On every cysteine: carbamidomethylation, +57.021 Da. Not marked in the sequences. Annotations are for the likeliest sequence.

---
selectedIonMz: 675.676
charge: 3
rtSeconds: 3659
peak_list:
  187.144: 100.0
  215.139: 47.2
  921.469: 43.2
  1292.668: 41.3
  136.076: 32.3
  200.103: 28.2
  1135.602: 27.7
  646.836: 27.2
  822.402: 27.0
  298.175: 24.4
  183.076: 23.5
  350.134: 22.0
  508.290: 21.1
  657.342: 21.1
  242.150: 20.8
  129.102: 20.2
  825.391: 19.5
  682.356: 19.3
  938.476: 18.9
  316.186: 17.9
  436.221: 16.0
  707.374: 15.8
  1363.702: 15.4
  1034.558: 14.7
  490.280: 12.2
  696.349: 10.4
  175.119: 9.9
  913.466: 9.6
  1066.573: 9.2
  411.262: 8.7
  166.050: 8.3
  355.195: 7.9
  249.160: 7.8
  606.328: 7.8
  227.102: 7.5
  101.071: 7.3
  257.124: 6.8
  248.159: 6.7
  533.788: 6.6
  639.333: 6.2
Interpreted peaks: y1 +R (175.119); y5 (696.349); y6 +E (825.391); y7 +I (938.476); y8 +K (1066.573); y8 2+ (533.788); y10 +PE (1292.668); y10 2+ (646.836); y11 +A (1363.702); y11 2+ (682.356); y15 2+ (913.466); b2 +AQ (200.103); b3 +G (257.124); b2-NH3 (183.076); int. GEY (350.134); int. PEK (355.195); immonium Q (101.071); immonium Y (136.076)
Putative peptide: AQGEYIAPEKIENIYMR
How sure: 99%
Mods: none; Cleavages seen: 9 of 16; Protein match: Long-chain-fatty-acid--CoA ligase 1 (ACSL1, P33121); Position in protein: 563-579

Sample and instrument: The sample was taken from Homo sapiens. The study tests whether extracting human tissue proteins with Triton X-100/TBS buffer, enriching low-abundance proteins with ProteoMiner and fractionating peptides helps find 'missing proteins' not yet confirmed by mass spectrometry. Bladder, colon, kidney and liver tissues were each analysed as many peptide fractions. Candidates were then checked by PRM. Sample details: material: liver tissue; method: LC-MS/MS, Q Exactive HF. The peptide ions were fragmented by HCD.